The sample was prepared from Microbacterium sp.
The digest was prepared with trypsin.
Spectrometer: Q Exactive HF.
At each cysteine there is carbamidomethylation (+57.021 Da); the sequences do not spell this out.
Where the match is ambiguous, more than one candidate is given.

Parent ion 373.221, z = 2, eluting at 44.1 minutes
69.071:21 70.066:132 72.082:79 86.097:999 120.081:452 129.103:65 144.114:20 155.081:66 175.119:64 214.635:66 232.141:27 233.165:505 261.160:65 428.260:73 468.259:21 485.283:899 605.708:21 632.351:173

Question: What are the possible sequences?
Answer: IFGPVGR, 99%

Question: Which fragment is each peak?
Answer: {"175.119": "y1", "232.141": "y2", "428.260": "y4", "214.635": "y4²⁺", "485.283": "y5", "632.351": "y6", "261.160": "b2", "468.259": "y5-NH3", "233.165": "a2", "155.081": "int GP", "70.066": "P immonium", "72.082": "V immonium", "86.097": "L/I immonium", "120.081": "F immonium"}

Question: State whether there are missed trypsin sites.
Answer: The peptide contains none.

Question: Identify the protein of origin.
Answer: Large ribosomal subunit protein uL14 (rplN, A0A147EWC1, Microbacterium testaceum), residues 98 to 104; it is shared, with other genes numbering 1.